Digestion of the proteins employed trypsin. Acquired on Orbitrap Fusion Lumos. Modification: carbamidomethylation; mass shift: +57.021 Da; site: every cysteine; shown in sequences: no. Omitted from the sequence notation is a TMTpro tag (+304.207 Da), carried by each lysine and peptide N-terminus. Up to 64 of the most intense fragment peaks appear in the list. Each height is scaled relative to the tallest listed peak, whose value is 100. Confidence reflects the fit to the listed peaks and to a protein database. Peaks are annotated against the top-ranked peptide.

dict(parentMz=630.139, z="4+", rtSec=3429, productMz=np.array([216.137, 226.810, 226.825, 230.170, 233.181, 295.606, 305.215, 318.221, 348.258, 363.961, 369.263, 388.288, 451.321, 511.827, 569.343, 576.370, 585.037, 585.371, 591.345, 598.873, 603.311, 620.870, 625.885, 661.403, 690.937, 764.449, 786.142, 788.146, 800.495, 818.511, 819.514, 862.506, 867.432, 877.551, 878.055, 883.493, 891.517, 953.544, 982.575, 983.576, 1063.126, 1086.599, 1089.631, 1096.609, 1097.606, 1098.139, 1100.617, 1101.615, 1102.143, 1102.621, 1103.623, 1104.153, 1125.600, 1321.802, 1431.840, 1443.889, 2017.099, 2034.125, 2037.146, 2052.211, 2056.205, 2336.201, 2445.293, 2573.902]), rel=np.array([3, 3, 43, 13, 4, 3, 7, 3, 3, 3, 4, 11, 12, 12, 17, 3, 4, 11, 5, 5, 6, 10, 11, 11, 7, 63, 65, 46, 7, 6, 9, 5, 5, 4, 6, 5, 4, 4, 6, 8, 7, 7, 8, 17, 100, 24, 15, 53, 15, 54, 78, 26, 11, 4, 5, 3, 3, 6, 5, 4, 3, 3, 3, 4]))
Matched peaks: 764.449: y4; 569.343: b5(2+); 451.321: y1; 511.827: b4(2+); 661.403: b7(2+); 625.885: b6(2+); 585.371: b8(3+); 690.937: y7(2+); 305.215: intact tag; 878.055: b8(2+)+i; 862.506: y10(2+); 598.873: y5(2+); 1321.802: b7; 877.551: b8(2+); 369.263: b1(2+)
ID: KGLDDLAKPSEK [confident, 99%]
Mods: only the fixed ones | Chemical formula: C88[13C]28H197N19[15N]8O32 | Cleavages seen: 8 of 11 | Residues the ladder does not order: L3-D4, P9-E11